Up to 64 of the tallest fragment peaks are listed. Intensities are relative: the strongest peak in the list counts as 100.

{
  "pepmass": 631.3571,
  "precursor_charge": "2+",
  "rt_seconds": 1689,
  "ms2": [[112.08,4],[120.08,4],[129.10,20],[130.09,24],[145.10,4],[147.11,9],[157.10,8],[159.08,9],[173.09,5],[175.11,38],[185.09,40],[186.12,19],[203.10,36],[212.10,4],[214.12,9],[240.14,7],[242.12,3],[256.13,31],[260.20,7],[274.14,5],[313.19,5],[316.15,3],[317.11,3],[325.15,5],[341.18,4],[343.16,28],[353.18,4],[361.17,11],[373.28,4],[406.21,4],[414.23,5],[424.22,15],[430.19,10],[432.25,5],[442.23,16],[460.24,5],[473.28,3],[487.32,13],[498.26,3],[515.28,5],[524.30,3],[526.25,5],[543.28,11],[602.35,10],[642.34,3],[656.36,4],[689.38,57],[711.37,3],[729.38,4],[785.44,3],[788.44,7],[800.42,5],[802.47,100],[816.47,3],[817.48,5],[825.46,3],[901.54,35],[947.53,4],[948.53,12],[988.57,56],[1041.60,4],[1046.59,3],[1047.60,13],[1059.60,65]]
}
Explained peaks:
* 129.10 = y1-18
* 130.09 = y1-17
* 145.10 = TA-28 internal
* 147.11 = y1
* 159.08 = AS internal
* 173.09 = TA internal
* 175.11 = a2
* 185.09 = b2-18
* 203.10 = b2
* 256.13 = b3-18
* 260.20 = y2
* 274.14 = b3
* 316.15 = ISD internal
* 317.11 = SDN internal
* 343.16 = b4-18
* 361.17 = b4
* 373.28 = y3
* 430.19 = ISDN internal
* 432.25 = a5
* 442.23 = b5-18
* 460.24 = b5
* 487.32 = y4
* 602.35 = y5
* 642.34 = b7-18
* 689.38 = y6
* 785.44 = y7-17
* 802.47 = y7
* 901.54 = y8
* 988.57 = y9
* 1041.60 = y10-18
* 1059.60 = y10
Sequence: TTASVISDNLLK
Assignment confidence: 99%
Modifications: none
Chemical formula: C54H96N14O20
Intensity explained: 77%
Bonds covered: 10 of 11
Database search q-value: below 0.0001
Species: Methanococcus maripaludis
Precursor neutral mass: 1260.700 Da
Order not shown by the fragments: none

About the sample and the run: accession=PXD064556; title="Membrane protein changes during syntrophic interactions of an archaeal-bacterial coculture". The study's record names Nitratidesulfovibrio vulgaris str. Hildenborough and Methanococcus maripaludis S2. Recorded for this sample: treatment: monoculture; material: whole cells; medium: CCMA medium, anaerobic, 37 °C; time: stationary phase. Proteolysis was carried out with trypsin. Instrument: Orbitrap Exploris 480 (fragmentation by HCD).